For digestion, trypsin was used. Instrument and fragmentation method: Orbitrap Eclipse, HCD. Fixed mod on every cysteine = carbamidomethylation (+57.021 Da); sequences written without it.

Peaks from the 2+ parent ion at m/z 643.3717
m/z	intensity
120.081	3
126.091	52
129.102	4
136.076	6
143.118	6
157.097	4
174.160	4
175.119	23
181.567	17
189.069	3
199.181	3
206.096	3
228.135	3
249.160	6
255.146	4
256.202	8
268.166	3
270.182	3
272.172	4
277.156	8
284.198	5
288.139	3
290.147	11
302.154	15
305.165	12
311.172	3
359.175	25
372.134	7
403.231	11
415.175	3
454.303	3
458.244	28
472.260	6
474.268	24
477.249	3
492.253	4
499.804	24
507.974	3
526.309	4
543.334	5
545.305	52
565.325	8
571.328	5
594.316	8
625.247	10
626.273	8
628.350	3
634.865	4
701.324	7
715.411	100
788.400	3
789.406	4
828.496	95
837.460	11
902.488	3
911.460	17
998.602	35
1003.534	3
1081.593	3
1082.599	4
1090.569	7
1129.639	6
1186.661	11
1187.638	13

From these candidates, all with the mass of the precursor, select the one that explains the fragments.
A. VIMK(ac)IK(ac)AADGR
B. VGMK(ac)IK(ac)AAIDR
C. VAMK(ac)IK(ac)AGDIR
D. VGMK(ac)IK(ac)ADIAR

Option B, VGMK(ac)IK(ac)AAIDR.

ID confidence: 0.90
Fragment matches: 175.119: y(1) | 290.147: y(2) | 403.231: y(3) | 474.268: y(4) | 545.305: y(5) | 715.411: y(6) | 828.496: y(7) | 998.602: y(8) | 499.804: y(8)++ | 1129.639: y(9) | 565.325: y(9)++ | 1186.661: y(10) | 157.097: b(2) | 288.139: b(3) | 458.244: b(4) | 571.328: b(5) | 129.102: a(2) | 543.334: a(5) | 189.069: int(GM) | 256.202: int(K(ac)I-CO) | 284.198: int(K(ac)I) | 302.154: int(MK(ac)) | 359.175: int(GMK(ac)) | 454.303: int(K(ac)IK(ac)) | 472.260: int(GMK(ac)I) | 126.091: Imm-K(ac)-NH3 | 143.118: Imm-K(ac)